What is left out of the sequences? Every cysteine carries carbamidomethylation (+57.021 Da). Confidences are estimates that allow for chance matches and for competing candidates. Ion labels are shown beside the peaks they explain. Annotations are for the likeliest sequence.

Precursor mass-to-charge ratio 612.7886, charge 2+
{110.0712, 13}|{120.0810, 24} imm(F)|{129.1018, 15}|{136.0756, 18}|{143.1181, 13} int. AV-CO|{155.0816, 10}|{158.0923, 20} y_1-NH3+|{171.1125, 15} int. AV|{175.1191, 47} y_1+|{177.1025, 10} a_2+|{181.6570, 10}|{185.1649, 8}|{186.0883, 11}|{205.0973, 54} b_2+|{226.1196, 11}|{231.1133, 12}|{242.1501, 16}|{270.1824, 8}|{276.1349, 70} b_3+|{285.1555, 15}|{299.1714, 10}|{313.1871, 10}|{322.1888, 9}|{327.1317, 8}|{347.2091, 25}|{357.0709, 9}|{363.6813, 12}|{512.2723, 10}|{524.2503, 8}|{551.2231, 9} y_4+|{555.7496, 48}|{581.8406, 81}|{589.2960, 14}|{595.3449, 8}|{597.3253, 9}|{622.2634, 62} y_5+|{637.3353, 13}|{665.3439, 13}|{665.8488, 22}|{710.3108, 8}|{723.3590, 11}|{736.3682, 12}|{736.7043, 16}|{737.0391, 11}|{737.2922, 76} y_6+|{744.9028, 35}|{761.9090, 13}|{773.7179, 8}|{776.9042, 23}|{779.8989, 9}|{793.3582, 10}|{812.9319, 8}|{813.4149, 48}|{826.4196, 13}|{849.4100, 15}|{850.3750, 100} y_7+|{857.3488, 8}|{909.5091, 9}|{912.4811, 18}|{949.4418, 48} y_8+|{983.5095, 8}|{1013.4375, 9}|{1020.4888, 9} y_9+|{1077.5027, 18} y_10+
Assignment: FGAVLDATCDR, probability 0.99
Modified residues: only the fixed ones
Molecular formula: C51H81N15O18S
Calculated mass: 1223.5605 Da
Mass error: +1.8 ppm
Matched intensity: 43%
Protein: Phosphatidylinositol phosphate synthase (pgsA1, P9WPG7)
Location: 84-94
Neutral mass: 1223.563 Da
Order not shown by the fragments: T8-D10

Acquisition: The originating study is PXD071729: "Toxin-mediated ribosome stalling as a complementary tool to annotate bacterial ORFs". Organism: Mycobacterium tuberculosis H37Rv. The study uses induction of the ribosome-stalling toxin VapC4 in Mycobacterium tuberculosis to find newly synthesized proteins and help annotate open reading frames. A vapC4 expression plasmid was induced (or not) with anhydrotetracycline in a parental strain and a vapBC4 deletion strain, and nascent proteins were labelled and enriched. Enzymatic digestion was performed using trypsin. Data acquired on Orbitrap Eclipse.